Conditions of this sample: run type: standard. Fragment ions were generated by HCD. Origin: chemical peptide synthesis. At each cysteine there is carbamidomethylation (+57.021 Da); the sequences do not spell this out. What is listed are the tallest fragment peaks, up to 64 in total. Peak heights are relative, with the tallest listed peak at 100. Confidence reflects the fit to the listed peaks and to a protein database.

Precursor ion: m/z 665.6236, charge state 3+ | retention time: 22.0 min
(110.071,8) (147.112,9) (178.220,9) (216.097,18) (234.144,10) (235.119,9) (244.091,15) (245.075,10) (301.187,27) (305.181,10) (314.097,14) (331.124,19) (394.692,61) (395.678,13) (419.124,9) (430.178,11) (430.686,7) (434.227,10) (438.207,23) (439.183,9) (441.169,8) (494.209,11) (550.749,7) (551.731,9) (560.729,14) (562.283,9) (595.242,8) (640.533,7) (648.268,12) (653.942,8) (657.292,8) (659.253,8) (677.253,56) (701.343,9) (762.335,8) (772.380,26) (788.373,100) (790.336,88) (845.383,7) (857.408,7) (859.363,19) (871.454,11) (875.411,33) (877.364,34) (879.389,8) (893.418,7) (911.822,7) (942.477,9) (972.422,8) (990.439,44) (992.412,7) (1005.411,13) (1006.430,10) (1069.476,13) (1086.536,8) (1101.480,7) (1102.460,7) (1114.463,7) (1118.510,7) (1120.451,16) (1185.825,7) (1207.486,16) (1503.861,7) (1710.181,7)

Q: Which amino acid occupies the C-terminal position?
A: Lysine, written K.

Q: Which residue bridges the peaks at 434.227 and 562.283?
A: Gap 128.056: glutamine (Q), residue mass 128.059.

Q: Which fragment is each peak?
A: {"immonium H": 110.071, "y1": 147.112, "internal-SQ": 216.097, "y2": 234.144, "b2": 235.119, "internal-QD": 244.091, "y3": 305.181, "internal-SQD": 331.124, "y7^2": 394.692, "b7^2": 395.678, "b8-H2O^2": 430.178, "y4": 434.227, "y8^2": 438.207, "b8^2": 439.183, "b9-H2O^2": 494.209, "y10-H2O^2": 550.749, "b10-H2O^2": 551.731, "b10^2": 560.729, "y5": 562.283, "b11-H2O^2": 595.242, "b6": 677.253, "a7": 762.335, "y7": 788.373, "b7": 790.336, "y8-H2O": 857.408, "b8-H2O": 859.363, "y8": 875.411, "b8": 877.364, "y9-H2O": 972.422, "y9": 990.439, "b9": 1005.411, "y10-NH3": 1101.480, "b10-H2O": 1102.460, "y10": 1118.510, "b10": 1120.451, "b11": 1207.486}

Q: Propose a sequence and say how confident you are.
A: HPPDDDLSQDSPEQEASK (confidence 99%)

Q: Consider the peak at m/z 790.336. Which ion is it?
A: The ion b7 gives the peak at m/z 790.336; it corresponds to the first 7 residues (HPPDDDL), charge 1+.

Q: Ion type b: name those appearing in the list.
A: b2, b6, b7, b8, b9, b10 and b11.